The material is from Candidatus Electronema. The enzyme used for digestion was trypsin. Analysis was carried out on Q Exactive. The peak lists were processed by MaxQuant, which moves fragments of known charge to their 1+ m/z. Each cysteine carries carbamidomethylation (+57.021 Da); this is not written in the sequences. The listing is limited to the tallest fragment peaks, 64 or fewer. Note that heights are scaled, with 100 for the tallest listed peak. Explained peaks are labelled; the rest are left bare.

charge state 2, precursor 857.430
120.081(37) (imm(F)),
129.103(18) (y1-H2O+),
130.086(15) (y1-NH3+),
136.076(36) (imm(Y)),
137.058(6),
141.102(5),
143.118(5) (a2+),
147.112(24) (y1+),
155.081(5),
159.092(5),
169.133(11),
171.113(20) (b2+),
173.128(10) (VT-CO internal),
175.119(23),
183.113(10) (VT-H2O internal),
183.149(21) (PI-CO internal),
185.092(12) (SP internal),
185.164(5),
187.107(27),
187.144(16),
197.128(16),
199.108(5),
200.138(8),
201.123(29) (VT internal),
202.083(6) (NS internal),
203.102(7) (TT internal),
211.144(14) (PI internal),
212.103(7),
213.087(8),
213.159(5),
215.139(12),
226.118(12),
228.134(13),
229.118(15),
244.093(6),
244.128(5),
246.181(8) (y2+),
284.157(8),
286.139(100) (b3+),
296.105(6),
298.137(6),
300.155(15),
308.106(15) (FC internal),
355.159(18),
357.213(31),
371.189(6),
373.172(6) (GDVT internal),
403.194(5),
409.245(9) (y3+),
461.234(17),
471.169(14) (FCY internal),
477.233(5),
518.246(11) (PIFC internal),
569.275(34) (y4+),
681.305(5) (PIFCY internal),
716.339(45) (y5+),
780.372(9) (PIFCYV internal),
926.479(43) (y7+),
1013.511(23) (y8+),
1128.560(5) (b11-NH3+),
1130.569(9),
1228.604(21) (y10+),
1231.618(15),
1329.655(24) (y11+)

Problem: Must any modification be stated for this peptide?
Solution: None.

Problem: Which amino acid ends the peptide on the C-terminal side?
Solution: The residue is lysine (K).

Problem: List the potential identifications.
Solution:
#1 IGDVTTNSPIFCYVK [confident, 99%]

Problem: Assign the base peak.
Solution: For m/z 286.139, the assignment is b3+: the first 3 residues (IGD), charge 1+.

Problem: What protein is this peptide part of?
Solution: inorganic diphosphatase (CDV28_14220, A0A521FZ73), residues 97 to 111.